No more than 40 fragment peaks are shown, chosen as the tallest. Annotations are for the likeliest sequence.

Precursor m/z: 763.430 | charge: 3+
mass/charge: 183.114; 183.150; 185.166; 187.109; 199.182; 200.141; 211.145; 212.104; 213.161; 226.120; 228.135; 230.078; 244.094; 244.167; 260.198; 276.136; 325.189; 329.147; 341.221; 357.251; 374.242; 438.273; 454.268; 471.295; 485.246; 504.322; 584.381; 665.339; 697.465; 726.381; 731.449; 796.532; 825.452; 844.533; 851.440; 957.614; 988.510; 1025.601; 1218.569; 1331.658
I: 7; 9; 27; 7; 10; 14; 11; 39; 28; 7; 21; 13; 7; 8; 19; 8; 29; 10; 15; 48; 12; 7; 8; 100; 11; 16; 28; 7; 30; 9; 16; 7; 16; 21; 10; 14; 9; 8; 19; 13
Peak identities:
- 357.251: y(3)
- 844.533: y(7)
- 1218.569: b(10)
- 260.198: y(2)
- 731.449: y(6)
- 504.322: y(4)
- 341.221: internal ILN
- 957.614: y(8)
- 1331.658: b(11)
Peptide: IKQDLFDNEDIILNLFPLK
P(correct): 0.90
Modifications: none | Formula: C107H170N24O31 | Share of listed intensity explained: 26% | Cleavages seen: 7 of 18 | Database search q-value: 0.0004 | Source protein: Uncharacterized protein (PF3D7_1366300, A0A5K1K933) | Residues: 1430-1448 | Protein's organism: Plasmodium falciparum | Precursor neutral mass: 2287.268 Da

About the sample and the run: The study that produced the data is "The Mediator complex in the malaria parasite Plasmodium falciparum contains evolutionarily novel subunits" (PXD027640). Organism: Plasmodium falciparum 3D7. Sample details: strain: 3D7; genotype: PfMed31 HA-tagged; treatment: bait: PfMed31-HA. Cleavage enzyme: trypsin. Source instrument: Q Exactive.